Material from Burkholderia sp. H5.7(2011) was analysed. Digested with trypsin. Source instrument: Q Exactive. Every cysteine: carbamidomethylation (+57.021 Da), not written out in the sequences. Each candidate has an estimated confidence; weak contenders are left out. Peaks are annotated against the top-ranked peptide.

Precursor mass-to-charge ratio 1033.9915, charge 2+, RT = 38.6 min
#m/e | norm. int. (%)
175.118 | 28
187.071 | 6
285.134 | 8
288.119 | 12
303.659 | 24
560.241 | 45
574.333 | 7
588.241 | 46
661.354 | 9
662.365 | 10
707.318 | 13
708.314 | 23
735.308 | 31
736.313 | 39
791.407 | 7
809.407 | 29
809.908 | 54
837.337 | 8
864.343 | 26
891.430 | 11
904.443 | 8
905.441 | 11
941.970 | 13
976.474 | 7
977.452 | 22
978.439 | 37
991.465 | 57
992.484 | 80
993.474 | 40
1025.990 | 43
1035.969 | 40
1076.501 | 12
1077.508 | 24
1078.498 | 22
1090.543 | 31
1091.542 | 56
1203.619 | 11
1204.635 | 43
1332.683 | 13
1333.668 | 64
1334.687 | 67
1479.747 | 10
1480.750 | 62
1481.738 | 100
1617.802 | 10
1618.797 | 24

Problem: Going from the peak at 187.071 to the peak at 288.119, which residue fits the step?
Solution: Gap: 101.048 | Match: threonine (T) | Residue mass: 101.048

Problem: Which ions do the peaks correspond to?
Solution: 175.118 = y1, 574.333 = y6, 661.354 = y7, 904.443 = y9, 991.465 = y10, 1090.543 = y11, 1203.619 = y12, 1332.683 = y13, 1479.747 = y14, 187.071 = b2, 288.119 = b3, 588.241 = b5, 735.308 = b6, 864.343 = b7, 977.452 = b8, 1076.501 = b9, 560.241 = a5, 707.318 = a6

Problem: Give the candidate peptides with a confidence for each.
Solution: GETYHFELVSNESGAGITR, 99%

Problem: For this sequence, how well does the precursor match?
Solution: -1.0 ppm, based on a calculated m/z of 1033.9925.

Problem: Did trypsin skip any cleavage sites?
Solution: Missed cleavages: none.